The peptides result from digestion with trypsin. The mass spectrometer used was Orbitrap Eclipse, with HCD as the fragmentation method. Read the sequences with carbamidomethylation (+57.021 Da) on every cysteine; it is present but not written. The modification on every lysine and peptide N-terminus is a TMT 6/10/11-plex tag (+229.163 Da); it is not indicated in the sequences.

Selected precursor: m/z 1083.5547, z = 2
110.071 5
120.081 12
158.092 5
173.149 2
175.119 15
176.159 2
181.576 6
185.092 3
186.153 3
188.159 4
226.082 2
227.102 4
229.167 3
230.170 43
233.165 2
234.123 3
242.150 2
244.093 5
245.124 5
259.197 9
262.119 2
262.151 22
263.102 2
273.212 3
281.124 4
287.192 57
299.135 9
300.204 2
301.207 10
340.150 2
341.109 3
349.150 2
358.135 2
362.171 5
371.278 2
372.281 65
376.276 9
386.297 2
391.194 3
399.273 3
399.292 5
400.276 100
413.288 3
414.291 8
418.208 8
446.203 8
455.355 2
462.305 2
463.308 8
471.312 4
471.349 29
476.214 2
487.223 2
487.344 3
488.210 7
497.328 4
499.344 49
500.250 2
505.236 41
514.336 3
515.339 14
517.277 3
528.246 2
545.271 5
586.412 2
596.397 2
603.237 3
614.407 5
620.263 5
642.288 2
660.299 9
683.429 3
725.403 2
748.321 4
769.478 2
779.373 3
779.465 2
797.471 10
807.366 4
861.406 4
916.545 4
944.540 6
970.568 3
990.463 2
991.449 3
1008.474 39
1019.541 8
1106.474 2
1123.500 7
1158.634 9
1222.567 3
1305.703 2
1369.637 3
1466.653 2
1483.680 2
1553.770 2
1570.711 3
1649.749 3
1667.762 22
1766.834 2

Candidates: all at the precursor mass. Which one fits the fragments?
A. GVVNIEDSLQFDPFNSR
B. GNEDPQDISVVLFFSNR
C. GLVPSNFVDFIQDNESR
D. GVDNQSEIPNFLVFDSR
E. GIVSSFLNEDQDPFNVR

Which one? C, GLVPSNFVDFIQDNESR.

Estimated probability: 99%
Fragment ions:
  400.28 b2
  372.28 a2
  287.19 b1
  499.34 b3
  230.17 intact tag
  505.24 y4
  1008.47 y8
  471.35 a3
  262.15 y2
  1667.76 y14
  175.12 y1
  120.08 imm. F
  797.47 b6
  259.20 a1
  660.30 int(PSNFVD)
  1158.63 b9
  299.14 int(PSN)
  446.20 int(PSNF)
  488.21 y4-NH3
  1123.50 y9
  944.54 b7
  244.09 int(QD)
  158.09 y1-NH3
  245.12 y2-NH3
  620.26 y5
  545.27 int(PSNFV)
  362.17 int(FVD)
  281.12 int(PSN-H2O)
  748.32 y6
  861.41 y7
  916.55 a7
  1570.71 y13
  683.43 b5
  1369.64 y11
  603.24 y5-NH3
  1222.57 y10
  185.09 int(PS)
  234.12 int(NF-CO)
  991.45 y8-NH3
  1649.75 y14-H2O
  391.19 y3
  1305.70 b10
  779.47 b6-H2O
  596.40 b4
  263.10 int(DF)
  1483.68 y12
  487.22 y4-H2O
  349.15 int(SNF)
  358.14 int(QDN)
  1466.65 y12-NH3
  990.46 y8-H2O
  1766.83 y15
  769.48 a6
  242.15 int(IQ)
  476.21 int(NFVD)
  262.12 int(NF)
  1106.47 y9-NH3